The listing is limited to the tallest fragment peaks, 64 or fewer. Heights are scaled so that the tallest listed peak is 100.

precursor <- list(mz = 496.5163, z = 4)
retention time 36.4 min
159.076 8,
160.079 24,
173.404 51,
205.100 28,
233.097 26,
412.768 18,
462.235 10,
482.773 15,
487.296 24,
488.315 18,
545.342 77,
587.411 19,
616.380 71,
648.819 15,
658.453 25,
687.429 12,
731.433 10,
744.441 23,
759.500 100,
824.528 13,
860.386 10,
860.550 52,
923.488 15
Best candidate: SANLVAHMVSTQGAAGSIIR (0.90)
Calculated monoisotopic mass: 1982.0367 Da | Precursor error: -0.3 ppm | Share of listed intensity explained: 36% | Backbone bonds with an ion: 7 of 19 | Taxon: Ferrimicrobium acidiphilum | Neutral mass: 1982.036 Da | Order taken from the database: S1-A2, N3-V9, S10-Q12, S17-R20
Matched peaks:
159.076 8 b2,
160.079 24 unknown,
173.404 51 unknown,
205.100 28 unknown,
233.097 26 unknown,
412.768 18 unknown,
462.235 10 b9^2+,
482.773 15 unknown,
487.296 24 unknown,
488.315 18 y4,
545.342 77 y5,
587.411 19 unknown,
616.380 71 y6,
648.819 15 b13^2+,
658.453 25 unknown,
687.429 12 unknown,
731.433 10 unknown,
744.441 23 y8,
759.500 100 unknown,
824.528 13 unknown,
860.386 10 unknown,
860.550 52 unknown,
923.488 15 b9
Probably co-isolated: MTTALLTLK/2 at m/z 496.30, with 233.097 -> b2 | 587.411 -> y5 | 658.453 -> y6 | 759.500 -> y7 | 860.550 -> y8

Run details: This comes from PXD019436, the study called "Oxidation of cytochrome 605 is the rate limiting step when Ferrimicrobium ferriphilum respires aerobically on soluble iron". The sample originates from Ferrimicrobium acidiphilum DSM 19497. Sample conditions: strain: DSM 19497; material: cells. Proteolytic enzyme: trypsin. These are HCD spectra acquired on Orbitrap Fusion.